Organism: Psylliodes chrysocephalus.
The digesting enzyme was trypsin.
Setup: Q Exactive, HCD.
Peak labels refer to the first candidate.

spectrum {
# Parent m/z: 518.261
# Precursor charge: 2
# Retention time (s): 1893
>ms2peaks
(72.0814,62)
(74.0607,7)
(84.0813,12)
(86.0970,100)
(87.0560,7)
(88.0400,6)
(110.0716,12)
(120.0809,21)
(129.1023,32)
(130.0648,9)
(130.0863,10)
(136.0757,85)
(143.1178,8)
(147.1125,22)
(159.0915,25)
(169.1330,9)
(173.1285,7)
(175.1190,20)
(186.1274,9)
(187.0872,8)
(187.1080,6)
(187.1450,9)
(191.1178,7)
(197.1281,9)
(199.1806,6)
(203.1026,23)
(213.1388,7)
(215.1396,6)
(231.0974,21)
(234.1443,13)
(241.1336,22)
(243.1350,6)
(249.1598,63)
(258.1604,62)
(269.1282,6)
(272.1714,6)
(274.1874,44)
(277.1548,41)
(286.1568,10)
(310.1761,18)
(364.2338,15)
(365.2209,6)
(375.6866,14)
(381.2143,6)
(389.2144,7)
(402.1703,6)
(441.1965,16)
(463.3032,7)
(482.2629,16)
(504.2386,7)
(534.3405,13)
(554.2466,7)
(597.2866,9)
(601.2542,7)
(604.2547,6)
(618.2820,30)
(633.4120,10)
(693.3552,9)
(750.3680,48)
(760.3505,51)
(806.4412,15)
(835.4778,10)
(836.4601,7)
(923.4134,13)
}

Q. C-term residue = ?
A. Lysine [K].

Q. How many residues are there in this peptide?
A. 8 residues.

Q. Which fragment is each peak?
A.
| m/z | ion |
|---|---|
| 147.1125 | y1 |
| 310.1761 | y2 |
| 554.2466 | y4 |
| 750.3680 | y6 |
| 375.6866 | y6²⁺ |
| 286.1568 | b2 |
| 129.1023 | y1-H2O |
| 130.0863 | y1-NH3 |
| 258.1604 | a2 |
| 441.1965 | internal PVED |
| 72.0814 | imm. V |
| 84.0813 | imm. K-NH3 |
| 88.0400 | imm. D |
| 136.0757 | imm. Y |
| 159.0915 | imm. W |

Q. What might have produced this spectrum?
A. WVPVEDYK (confidence 0.95)
Likely also present: LYYDTFSK [z=2] - y2 234.1443, b2 277.1548, y3 381.2143, y4 482.2629, y5 597.2866, y6 760.3505, y7 923.4134